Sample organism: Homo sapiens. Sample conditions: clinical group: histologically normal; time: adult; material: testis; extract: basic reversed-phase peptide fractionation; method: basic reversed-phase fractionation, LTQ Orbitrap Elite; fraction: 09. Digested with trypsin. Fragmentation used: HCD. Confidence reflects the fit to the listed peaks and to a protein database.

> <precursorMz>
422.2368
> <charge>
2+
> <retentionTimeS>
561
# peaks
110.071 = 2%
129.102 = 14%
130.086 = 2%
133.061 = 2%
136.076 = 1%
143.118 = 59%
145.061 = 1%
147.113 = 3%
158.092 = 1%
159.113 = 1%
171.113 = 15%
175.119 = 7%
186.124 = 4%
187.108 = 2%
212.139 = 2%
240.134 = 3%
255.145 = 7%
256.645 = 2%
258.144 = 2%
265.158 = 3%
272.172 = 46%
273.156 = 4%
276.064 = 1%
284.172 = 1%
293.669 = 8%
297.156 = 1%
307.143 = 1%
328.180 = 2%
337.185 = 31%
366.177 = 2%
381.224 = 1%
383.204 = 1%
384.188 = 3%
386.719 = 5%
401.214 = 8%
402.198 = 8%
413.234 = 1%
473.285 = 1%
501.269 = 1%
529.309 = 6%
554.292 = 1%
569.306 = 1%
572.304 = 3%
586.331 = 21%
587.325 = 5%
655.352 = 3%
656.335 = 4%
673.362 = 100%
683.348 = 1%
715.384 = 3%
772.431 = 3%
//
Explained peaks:
y6+ 673.362
a2+ 143.118
y2+ 272.172
y6++ 337.185
y5+ 586.331
b2+ 171.113
y3+ 401.214
SGKE internal 402.198
y5++ 293.669
y2-NH3+ 255.145
y1+ 175.119
y4+ 529.309
y7++ 386.719
y6-NH3+ 656.335
GK internal 186.124
SGK internal 273.156
y4++ 265.158
y3-NH3+ 384.188
y6-H2O+ 655.352
y7+ 772.431
b6+ 572.304
b3-H2O+ 240.134
y6-H2O++ 328.180
b3+ 258.144
y4-NH3++ 256.645
VS internal 187.108
b4-H2O+ 297.156
y1-NH3+ 158.092
b6-H2O+ 554.292
SG internal 145.061
y3-H2O+ 383.204
VS-CO internal 159.113
y5-NH3+ 569.306
p-H2O++ 413.234
Peptide call: AVSGKEPR
Match confidence: 99%
Calculated mass: 842.4610 Da
Precursor mass error: -2.3 ppm
Explained intensity: 89%
Protein match: 26S proteasome non-ATPase regulatory subunit 3 (PSMD3, O43242)
Observed mass: 842.459 Da
Order not fixed by the main ion series: none